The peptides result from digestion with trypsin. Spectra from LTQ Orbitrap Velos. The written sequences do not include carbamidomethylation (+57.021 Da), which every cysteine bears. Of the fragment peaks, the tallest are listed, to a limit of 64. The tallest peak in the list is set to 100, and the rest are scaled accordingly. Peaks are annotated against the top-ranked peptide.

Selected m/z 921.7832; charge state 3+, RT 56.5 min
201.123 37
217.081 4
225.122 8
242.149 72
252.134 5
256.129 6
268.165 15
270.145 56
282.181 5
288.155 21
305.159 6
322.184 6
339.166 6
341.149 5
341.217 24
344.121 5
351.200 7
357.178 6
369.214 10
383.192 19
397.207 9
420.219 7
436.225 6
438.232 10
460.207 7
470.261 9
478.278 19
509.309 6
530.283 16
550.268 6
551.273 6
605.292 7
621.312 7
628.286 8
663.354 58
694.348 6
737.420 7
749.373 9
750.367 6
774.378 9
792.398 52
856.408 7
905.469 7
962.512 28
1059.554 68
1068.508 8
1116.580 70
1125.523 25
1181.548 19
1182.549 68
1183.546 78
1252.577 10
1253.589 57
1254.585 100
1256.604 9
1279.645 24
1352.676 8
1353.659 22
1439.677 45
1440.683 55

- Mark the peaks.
  322.184 = y2 +FR | 478.278 = y4 +GV | 663.354 = y6 +GQ | 792.398 = y7 +E | 905.469 = y8 +I | 962.512 = y9 +G | 1059.554 = y10 +P | 530.283 = y10^2 | 1116.580 = y11 +G | 1279.645 = y12 +Y | 1439.677 = y13 +C | 242.149 = b2 +LQ | 341.217 = b3 +V | 470.261 = b4 +E | 737.420 = b7 +PAV | 305.159 = y2-NH3 | 774.378 = y7-H2O | 1252.577 = y24-H2O^2 | 225.122 = b2-NH3 | 217.081 = int(DT) | 268.165 = int(PAV) | 339.166 = int(QVE-H2O) | 357.178 = int(QVE) | 383.192 = int(PAVD) | 397.207 = int(VEPA) | 1440.683 = y13 isotope

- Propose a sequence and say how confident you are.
  LQVEPAVDTSGVQCYGPGIEGQGVFR
Assignment confidence: near certain

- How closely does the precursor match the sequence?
  Theoretical m/z 921.7851; mass error -2.0 ppm.